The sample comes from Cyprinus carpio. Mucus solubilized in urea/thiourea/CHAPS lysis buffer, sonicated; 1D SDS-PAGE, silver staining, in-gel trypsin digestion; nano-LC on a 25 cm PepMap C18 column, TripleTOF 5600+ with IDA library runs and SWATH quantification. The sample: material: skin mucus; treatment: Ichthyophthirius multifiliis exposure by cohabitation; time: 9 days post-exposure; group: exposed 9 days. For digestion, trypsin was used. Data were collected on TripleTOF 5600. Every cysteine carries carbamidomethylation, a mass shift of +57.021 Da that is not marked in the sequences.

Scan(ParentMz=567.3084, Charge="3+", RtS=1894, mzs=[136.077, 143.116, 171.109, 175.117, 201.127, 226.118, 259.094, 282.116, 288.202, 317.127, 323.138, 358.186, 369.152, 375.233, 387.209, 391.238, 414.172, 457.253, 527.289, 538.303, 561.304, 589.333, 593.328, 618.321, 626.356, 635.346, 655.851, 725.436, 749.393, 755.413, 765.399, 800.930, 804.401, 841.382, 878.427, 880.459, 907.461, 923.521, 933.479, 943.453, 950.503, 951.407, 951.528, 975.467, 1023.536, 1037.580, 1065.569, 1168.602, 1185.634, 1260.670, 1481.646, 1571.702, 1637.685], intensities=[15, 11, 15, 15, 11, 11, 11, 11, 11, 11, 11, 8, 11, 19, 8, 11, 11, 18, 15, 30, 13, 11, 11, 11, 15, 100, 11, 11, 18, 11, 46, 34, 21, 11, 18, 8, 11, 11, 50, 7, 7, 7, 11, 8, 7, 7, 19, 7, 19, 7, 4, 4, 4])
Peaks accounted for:
136.077 → Y immonium
143.116 → a2
175.117 → y1
375.233 → y3
538.303 → y4
561.304 → parent-18^3
593.328 → y10^2
618.321 → y5-17
635.346 → y5
725.436 → b7
749.393 → y6
765.399 → y13^2
800.930 → y14^2
878.427 → y7
951.528 → b9
1037.580 → a10
1065.569 → b10
1168.602 → y10-17
1185.634 → y10
Interpretation: VATSRPLPENPYLSR
Certainty: firm, 99%
Also possible: nothing close
Modifications: none; Share of listed intensity explained: 52%; Backbone bonds with an ion: 10 of 14